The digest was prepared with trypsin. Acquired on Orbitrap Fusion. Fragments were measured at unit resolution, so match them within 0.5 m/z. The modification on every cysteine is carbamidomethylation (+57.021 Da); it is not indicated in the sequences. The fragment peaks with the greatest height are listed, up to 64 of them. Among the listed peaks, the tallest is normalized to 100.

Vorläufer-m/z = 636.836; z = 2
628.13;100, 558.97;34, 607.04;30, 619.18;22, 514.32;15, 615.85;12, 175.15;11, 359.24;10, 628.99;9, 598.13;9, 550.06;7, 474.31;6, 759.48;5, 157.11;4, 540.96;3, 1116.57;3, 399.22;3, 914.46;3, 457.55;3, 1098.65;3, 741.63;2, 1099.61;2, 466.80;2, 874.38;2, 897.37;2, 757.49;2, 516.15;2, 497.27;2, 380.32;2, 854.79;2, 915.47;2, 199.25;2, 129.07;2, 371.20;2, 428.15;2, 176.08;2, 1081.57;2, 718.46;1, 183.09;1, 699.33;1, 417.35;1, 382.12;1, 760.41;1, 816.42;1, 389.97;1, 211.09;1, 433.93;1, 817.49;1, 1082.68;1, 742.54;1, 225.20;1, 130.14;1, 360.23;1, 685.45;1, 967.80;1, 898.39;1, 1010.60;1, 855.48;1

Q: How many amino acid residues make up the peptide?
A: Length: 10 residues.

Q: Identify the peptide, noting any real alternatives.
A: RLEDERDIAR
Chance of being right: 0.99

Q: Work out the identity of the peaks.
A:
y1	175.15
y3	359.24
y4	474.31
y6	759.48
y7	874.38
y9	1116.57
y9^2+	558.97
b3	399.22
b4	514.32
b7	914.46
y1-H2O	157.11
b7-NH3	897.37
precursor-H2O^2+	628.13
y3 M+1	360.23
y6 M+1	760.41
b7-NH3 M+1	898.39
b7 M+1	915.47

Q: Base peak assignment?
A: m/z: 628.13 | Ion: precursor-H2O^2+ | Description: the whole peptide after loss of water

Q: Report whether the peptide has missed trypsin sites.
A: 2, located after R1 and R6.